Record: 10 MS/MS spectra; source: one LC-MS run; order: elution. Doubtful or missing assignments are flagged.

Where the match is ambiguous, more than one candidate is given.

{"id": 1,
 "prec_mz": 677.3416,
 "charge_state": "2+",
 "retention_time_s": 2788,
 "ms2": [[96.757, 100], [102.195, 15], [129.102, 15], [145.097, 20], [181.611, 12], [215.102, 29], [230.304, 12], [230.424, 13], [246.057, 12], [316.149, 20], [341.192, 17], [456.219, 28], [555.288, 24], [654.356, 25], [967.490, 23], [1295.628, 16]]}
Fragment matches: 215.102 = b(2); 456.219 = y(4); 654.356 = y(6); 555.288 = y(5); 967.490 = y(9); 316.149 = b(3); 341.192 = y(3); 129.102 = y(1)-H2O
Peptide: VDTANQAVVN[Deamidated]GHK - 99%
Modified residues: deamidation on N10; Bonds covered: 7 of 12; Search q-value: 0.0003

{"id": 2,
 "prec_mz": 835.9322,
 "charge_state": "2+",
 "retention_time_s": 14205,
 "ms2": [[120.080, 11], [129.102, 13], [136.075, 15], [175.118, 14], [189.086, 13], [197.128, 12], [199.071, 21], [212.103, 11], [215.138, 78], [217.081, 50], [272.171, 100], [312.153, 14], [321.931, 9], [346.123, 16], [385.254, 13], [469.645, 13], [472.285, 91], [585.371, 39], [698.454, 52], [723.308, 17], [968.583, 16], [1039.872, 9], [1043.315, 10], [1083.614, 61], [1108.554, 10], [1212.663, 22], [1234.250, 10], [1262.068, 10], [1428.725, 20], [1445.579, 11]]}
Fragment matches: 272.171 = y(2); 472.285 = y(4); 215.138 = a(2); 1083.614 = y(10); 698.454 = y(6); 217.081 = SE internal; 585.371 = y(5); 1212.663 = y(11); 199.071 = SE-H2O internal; 1428.725 = y(13); 968.583 = y(9); 346.123 = SEE internal; 175.118 = y(1); 312.153 = b(3)-H2O; 189.086 = SE-CO internal; 385.254 = y(3)
Peptide: EISEEN[Deamidated]GNVIISIPR - 99%
Modified residues: deamidation on N6; Bonds covered: 10 of 14; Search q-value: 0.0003

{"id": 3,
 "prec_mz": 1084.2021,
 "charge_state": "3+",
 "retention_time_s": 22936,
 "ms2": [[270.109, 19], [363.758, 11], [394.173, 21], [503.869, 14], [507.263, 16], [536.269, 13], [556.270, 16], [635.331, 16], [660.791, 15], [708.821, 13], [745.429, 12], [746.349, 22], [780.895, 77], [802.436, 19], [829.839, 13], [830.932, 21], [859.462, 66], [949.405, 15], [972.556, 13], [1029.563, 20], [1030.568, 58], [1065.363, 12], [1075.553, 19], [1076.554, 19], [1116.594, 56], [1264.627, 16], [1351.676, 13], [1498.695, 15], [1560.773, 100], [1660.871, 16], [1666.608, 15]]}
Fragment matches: 1560.773 = y(14); 780.895 = y(14)^2; 746.349 = y(6)-NH3; 394.173 = y(3); 1076.554 = y(9) M+1; 1075.553 = y(9); 556.270 = b(5); 507.263 = y(4)
Peptide: IDQQAYENAADTIGVVPGMSLAQLQQLC[Carbamidomethyl]SK picked at isotope +2 - 55% / something unlisted - 45%

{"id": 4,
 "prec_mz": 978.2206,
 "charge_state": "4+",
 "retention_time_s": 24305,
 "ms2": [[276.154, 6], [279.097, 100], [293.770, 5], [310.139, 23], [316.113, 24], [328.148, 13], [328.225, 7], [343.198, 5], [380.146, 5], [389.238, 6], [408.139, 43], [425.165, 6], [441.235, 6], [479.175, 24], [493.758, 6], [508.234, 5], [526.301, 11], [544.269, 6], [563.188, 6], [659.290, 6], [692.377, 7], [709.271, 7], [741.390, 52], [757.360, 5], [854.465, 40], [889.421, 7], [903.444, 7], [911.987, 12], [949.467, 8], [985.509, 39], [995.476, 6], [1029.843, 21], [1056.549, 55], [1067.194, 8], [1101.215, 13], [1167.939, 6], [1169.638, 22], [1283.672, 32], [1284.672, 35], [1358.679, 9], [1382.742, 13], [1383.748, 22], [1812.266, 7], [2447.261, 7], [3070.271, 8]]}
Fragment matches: 279.097 = b(2); 1056.549 = y(9); 741.390 = y(6); 408.139 = b(3); 854.465 = y(7); 985.509 = y(8); 1284.672 = y(11) M+1; 1283.672 = y(11); 316.113 = DEA internal; 479.175 = b(4); 310.139 = PET-H2O internal; 1383.748 = y(12) M+1; 1169.638 = y(10); 328.148 = PET internal; 1382.742 = y(12); 911.987 = y(16)^2; 526.301 = y(4); 709.271 = b(6); 328.225 = TLL internal; 276.154 = y(2); 389.238 = y(3); 441.235 = PETL internal; 380.146 = a(3)
Peptide: YDEAETLLQEAFDKDSNDPETLVNLAMISQHLEK picked at isotope +3 - 75% / YDEAETLLQEAFDKDSN[Deamidated]DPETLVNLAMISQHLEK picked at isotope +2 - 10% / something unlisted - 15%

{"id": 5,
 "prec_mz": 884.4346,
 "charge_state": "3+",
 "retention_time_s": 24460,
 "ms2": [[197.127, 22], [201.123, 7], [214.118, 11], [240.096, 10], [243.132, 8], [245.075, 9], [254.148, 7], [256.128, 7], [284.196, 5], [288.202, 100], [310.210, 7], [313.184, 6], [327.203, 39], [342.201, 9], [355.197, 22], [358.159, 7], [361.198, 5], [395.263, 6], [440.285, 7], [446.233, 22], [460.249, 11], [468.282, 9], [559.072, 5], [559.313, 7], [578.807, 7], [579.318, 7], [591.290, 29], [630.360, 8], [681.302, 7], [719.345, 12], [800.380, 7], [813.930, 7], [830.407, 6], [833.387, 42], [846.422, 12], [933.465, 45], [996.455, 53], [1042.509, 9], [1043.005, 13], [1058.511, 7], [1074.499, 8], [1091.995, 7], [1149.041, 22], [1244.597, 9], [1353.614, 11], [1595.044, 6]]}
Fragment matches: 288.202 = y(2); 996.455 = y(8); 833.387 = y(7); 327.203 = a(4); 591.290 = y(5); 355.197 = b(4); 197.127 = PV internal; 719.345 = y(6); 460.249 = y(4); 1353.614 = y(11); 342.201 = VLE internal; 468.282 = b(5); 245.075 = DE internal; 243.132 = LE internal; 256.128 = b(3); 579.318 = b(6)-H2O; 254.148 = GPV internal; 358.159 = IDE internal; 310.210 = PVL internal; 440.285 = a(5)
Peptide: TGPVLEEGC[Carbamidomethyl]KLIDEIYNQMGDIR picked at isotope +1 - 90%
Modified residues: carbamidomethylation on C9; Bonds covered: 10 of 22; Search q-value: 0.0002

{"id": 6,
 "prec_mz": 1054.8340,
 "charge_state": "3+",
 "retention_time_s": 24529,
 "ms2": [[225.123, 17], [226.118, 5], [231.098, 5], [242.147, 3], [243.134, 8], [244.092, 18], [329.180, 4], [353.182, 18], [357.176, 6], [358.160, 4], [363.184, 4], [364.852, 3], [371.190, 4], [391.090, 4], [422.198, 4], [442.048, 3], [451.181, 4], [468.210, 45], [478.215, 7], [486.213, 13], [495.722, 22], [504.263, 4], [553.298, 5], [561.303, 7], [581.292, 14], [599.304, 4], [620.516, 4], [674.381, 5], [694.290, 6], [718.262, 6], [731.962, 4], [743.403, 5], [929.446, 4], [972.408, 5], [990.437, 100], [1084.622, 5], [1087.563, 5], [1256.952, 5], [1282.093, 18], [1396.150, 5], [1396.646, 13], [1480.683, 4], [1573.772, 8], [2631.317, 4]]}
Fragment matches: 990.437 = y(9); 468.210 = b(4)-H2O; 495.722 = y(9)^2; 1282.093 = y(22)^2; 244.092 = QD internal; 353.182 = b(3)-H2O; 225.123 = b(2)-H2O; 581.292 = b(5)-H2O; 1396.646 = y(24)^2 M+1; 486.213 = b(4); 243.134 = b(2); 478.215 = y(4); 357.176 = LQD internal; 694.290 = y(6); 231.098 = y(4)-NH3^2; 972.408 = y(9)-H2O; 1396.150 = y(24)^2; 226.118 = PQ internal; 599.304 = b(5); 371.190 = b(3); 363.184 = y(3); 391.090 = C[Carbamidomethyl]DD internal; 242.147 = LQ internal
Peptide: ELQDIC[Carbamidomethyl]DDVLDLLDKC[Carbamidomethyl]LIPQATDDESK picked at isotope +1 - 90%
Modified residues: carbamidomethylation on C6 and carbamidomethylation on C16; Bonds covered: 8 of 26; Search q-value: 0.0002

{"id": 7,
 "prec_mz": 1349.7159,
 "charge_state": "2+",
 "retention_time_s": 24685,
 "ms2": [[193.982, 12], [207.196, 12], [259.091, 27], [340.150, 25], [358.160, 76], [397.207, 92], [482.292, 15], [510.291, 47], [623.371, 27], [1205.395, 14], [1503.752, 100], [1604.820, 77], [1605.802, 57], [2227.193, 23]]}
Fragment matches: 1503.752 = y(13); 397.207 = PLAD internal; 1604.820 = y(14); 358.160 = b(3); 510.291 = PLADI internal; 623.371 = PLADII internal; 259.091 = b(2); 340.150 = b(3)-H2O; 2227.193 = y(20)
Peptide: EEVIPLADIITPNQFEAEILTDVK picked at isotope +1 - 60% / something unlisted - 40%

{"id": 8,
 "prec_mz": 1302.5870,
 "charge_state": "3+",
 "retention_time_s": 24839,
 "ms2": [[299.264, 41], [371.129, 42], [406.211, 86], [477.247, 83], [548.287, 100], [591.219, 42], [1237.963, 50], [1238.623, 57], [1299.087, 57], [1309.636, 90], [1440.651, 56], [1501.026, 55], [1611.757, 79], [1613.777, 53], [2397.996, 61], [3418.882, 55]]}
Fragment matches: 548.287 = y(5); 1309.636 = y(12); 406.211 = y(3); 477.247 = y(4); 1611.757 = y(15); 1238.623 = y(11)
Peptide: SPMKDFGYDVSDYTDVDPIFGNMADFDSLLAAMQK picked at isotope +2 - 60% / something unlisted - 40%

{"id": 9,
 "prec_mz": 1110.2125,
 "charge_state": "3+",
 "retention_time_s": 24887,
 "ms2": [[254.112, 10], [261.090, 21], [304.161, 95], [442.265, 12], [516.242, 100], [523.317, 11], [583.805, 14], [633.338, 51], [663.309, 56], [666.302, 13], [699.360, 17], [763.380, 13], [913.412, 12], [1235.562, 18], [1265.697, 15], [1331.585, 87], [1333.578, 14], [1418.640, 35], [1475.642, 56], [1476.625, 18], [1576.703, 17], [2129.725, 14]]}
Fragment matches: 516.242 = y(4); 304.161 = y(2); 1331.585 = y(11); 663.309 = y(5); 1475.642 = y(13); 1418.640 = y(12); 261.090 = ME internal; 1576.703 = y(14); 1265.697 = b(13); 666.302 = y(11)^2; 442.265 = b(5); 913.412 = y(7); 523.317 = b(6)-H2O
Peptide: GIGLTVDADNPLVMEILTGSPSSFSYFPDER picked at isotope +1 - 90%
Modified residues: none; Bonds covered: 10 of 30; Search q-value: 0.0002

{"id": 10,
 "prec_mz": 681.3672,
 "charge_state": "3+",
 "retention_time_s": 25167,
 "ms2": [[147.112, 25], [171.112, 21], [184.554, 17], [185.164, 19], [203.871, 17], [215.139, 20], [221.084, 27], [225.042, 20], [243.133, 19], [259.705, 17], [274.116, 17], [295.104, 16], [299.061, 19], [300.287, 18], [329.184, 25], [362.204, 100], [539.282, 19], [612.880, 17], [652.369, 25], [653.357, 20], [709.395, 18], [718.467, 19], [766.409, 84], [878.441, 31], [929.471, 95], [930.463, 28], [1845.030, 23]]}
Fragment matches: 362.204 = y(3); 929.471 = y(8); 766.409 = y(7); 329.184 = SQL internal; 652.369 = b(6)-H2O; 147.112 = y(1); 215.139 = a(2); 653.357 = b(6)-NH3; 539.282 = b(5)-H2O; 243.133 = b(2); 709.395 = y(6)
Peptide: ELVSQLISELYGSFISQK picked at isotope +1 - 90%
Modified residues: none; Bonds covered: 6 of 17; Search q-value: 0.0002

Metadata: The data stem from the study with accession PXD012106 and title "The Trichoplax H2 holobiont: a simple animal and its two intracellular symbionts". Species of origin: Trichoplax sp. H2. Sample details: material: whole animals. The digesting enzyme was trypsin. Precursors were fragmented using HCD; instrument: Q Exactive.